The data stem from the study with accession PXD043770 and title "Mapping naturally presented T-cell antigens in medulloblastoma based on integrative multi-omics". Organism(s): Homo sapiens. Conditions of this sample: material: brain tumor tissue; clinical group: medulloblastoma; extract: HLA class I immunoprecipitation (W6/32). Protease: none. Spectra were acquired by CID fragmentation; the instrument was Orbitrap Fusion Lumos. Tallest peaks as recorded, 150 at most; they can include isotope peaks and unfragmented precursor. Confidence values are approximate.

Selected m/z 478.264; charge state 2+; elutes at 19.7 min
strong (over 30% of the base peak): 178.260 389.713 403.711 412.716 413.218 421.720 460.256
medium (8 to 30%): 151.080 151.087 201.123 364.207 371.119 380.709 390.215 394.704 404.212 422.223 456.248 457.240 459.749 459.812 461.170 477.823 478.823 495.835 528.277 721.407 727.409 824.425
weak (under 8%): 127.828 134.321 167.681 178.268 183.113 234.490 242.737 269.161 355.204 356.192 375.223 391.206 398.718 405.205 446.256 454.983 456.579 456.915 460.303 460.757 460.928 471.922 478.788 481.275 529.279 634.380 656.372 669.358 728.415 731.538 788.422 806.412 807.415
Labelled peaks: 201.123 -> a2, 269.161 -> y2, 355.204 -> y7-18^2, 356.192 -> y3, 364.207 -> y7^2, 403.711 -> b8-18^2, 404.212 -> b8-18^2 13C, 412.716 -> b8^2, 413.218 -> b8^2 13C, 457.240 -> y4, 481.275 -> b5-18, 528.277 -> y5, 529.279 -> y5 13C, 656.372 -> y6, 669.358 -> b7-18, 727.409 -> y7, 728.415 -> y7 13C, 806.412 -> b8-18, 807.415 -> b8-18 13C, 824.425 -> b8
Candidate sequences:
- EVAKATSHI: 0.99
PTMs: none; Calculated monoisotopic mass: 954.5134 Da; Intensity explained: 42%; Backbone bonds with an ion: 7 of 8; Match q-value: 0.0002; From protein: CAP-Gly domain-containing linker protein 2 (CLIP2, Q9UDT6); Order taken from the database: E1-V2